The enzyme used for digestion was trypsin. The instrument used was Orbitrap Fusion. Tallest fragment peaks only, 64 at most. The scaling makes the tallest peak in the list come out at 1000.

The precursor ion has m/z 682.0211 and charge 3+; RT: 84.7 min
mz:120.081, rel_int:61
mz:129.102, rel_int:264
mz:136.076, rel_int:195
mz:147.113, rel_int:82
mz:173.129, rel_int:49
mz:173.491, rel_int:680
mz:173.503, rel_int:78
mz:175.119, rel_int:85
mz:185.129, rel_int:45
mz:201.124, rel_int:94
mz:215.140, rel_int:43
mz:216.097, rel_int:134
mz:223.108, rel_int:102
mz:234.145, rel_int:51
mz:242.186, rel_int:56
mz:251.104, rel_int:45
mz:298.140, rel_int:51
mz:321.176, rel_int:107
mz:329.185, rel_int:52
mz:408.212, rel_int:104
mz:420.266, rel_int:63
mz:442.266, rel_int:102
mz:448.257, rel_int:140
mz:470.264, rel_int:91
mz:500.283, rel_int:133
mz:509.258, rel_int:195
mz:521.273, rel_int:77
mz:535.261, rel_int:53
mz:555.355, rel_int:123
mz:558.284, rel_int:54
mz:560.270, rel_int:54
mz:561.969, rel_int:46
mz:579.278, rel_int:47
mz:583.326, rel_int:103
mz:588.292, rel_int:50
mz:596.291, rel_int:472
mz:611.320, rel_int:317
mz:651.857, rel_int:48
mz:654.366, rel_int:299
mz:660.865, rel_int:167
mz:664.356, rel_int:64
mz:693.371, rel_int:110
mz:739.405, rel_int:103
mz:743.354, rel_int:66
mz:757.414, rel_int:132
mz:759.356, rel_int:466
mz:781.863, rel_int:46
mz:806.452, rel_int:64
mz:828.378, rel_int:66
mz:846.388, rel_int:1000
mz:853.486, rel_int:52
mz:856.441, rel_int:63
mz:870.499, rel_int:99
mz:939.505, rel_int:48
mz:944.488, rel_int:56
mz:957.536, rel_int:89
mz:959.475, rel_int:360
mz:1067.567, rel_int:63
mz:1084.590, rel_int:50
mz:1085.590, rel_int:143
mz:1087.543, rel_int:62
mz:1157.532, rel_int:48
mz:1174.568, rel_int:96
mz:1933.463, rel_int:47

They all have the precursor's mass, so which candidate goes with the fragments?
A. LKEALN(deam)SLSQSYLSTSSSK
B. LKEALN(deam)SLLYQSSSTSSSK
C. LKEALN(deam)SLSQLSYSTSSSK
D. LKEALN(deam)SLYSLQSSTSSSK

LKEALN(deam)SLSQLSYSTSSSK, listed as C. Matched b and y ion counts: 16 for A, 12 for B, 18 for C and 12 for D.

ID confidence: highly likely
Assigned peaks:
- 129.102: y(1)-H2O
- 136.076: Y immonium
- 147.113: y(1)
- 173.129: SL-CO internal
- 185.129: AL internal
- 201.124: SL internal
- 216.097: SQ internal
- 223.108: SY-CO internal
- 234.145: y(2)
- 242.186: b(2)
- 251.104: SY internal
- 321.176: y(3)
- 329.185: KEA internal
- 408.212: y(4)
- 442.266: b(4)
- 470.264: b(9)-H2O 2+
- 509.258: y(5)
- 535.261: y(10)-H2O 2+
- 555.355: b(5)
- 579.278: y(11)-NH3 2+
- 596.291: y(6)
- 739.405: b(7)-H2O
- 757.414: b(7)
- 759.356: y(7)
- 828.378: y(8)-H2O
- 846.388: y(8)
- 853.486: b(8)-NH3
- 870.499: b(8)
- 939.505: b(9)-H2O
- 957.536: b(9)
- 959.475: y(9)
- 1067.567: b(10)-H2O
- 1085.590: b(10)
- 1087.543: y(10)
- 1157.532: y(11)-NH3
- 1174.568: y(11)